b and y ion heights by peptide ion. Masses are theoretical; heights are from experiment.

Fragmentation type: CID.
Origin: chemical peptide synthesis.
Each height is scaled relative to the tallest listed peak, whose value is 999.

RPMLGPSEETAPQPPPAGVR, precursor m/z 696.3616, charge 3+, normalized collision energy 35
274.187 50 y_2
298.679 120 y_6^2
326.684 30 b_6^2
347.206 210 y_7^2
402.246 20 y_4
411.235 80 y_8^2
459.761 999 y_9^2
495.280 90 y_10^2
498.286 10 b_4
499.299 150 y_5
545.804 20 y_11^2
549.766 150 b_10^2
555.307 20 b_5
585.285 589 b_11^2
596.352 140 y_6
610.325 30 y_12^2
633.811 140 b_12^2
652.360 70 b_6
674.846 100 y_13^2
693.404 20 y_7
739.392 20 b_7
746.367 40 b_14^2
766.889 20 y_15^2
795.400 20 y_16^2
821.463 40 y_8
843.419 30 b_16^2
851.942 20 y_17^2
868.435 20 b_8
878.938 30 b_17^2
917.462 30 y_18^2
918.516 539 y_9
956.983 40 b_19^2
965.988 30 y_19^2
989.553 20 y_10
997.477 30 b_9
1098.525 60 b_10
1169.562 629 b_11
1394.673 40 b_13

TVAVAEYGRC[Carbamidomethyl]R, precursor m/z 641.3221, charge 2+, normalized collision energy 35
201.123 476 b_2
272.160 784 b_3
335.150 323 y_2
356.171 753 y_5^2
371.229 261 b_4
420.693 31 y_6^2
442.266 31 b_5
456.211 108 y_7^2
474.251 92 b_9^2
491.251 46 y_3
505.745 261 y_8^2
541.264 768 y_9^2
548.272 200 y_4
554.266 61 b_10^2
571.309 92 b_6
590.798 184 y_10^2
711.336 999 y_5
734.372 31 b_7
840.378 230 y_6
911.415 492 y_7
947.495 307 b_9
1010.484 77 y_8
1081.521 215 y_9
1107.525 338 b_10

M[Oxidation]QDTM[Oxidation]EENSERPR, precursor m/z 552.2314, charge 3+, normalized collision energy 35
214.640 15 y_3^2
276.101 73 b_2
322.677 15 y_5^2
379.699 73 y_6^2
391.128 29 b_3
444.220 118 y_7^2
508.741 118 y_8^2
582.259 59 y_9^2
632.783 485 y_10^2
690.296 999 y_11^2
754.326 118 y_12^2

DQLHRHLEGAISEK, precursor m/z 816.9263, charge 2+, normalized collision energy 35
244.093 10 b_2
276.155 10 y_2
363.187 210 y_3
450.744 20 b_7^2
476.271 110 y_4
494.236 40 b_4
515.265 50 b_8^2
543.776 100 b_9^2
547.309 40 y_5
570.312 60 y_10^2
579.294 470 b_10^2
604.330 350 y_6
635.836 160 b_11^2
638.841 120 y_11^2
650.337 130 b_5
679.352 120 b_12^2
695.383 120 y_12^2
733.373 130 y_7
743.873 470 b_13^2
759.413 999 y_13^2
787.396 110 b_6
846.457 80 y_8
900.480 200 b_7
983.516 140 y_9
1029.522 370 b_8
1086.544 50 b_9
1139.617 80 y_10
1157.581 160 b_10
1270.665 270 b_11
1276.676 30 y_11
1357.697 20 b_12
1486.740 10 b_13